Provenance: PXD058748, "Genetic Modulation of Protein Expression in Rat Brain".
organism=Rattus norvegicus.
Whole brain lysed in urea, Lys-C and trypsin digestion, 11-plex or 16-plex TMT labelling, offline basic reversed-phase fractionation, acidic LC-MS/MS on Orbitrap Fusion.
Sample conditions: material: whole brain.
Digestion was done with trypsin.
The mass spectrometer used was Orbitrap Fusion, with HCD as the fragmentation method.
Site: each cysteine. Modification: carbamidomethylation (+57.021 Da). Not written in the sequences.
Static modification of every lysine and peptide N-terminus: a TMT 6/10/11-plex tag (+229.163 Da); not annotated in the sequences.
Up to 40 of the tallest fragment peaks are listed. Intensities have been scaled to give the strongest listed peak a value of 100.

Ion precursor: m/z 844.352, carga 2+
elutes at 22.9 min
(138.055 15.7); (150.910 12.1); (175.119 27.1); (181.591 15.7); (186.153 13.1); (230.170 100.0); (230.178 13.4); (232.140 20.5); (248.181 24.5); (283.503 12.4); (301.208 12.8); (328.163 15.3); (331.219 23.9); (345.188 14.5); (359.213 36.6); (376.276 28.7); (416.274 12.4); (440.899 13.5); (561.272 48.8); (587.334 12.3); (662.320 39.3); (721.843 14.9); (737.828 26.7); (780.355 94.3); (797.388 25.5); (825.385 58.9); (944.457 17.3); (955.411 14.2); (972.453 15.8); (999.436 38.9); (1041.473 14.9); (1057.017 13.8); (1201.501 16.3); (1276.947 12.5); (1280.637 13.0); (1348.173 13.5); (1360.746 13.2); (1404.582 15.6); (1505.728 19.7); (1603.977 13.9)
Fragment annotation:
175.119: y1 +R
359.213: b1 +E
561.272: b3 +SD
662.320: b4 +T
825.385: b5 +Y
972.453: b6 +F
345.188: y3-CH4SO
331.219: a1
797.388: a5
944.457: a6
230.170: whole tag
Peptide matches:
1. ESDTYFCM[Oxidation]SM[Oxidation]R 0.99
PTMs: oxidation on M8 and oxidation on M10 | Bond coverage: 6 of 10 | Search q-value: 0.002 | Measured neutral mass: 1686.689 Da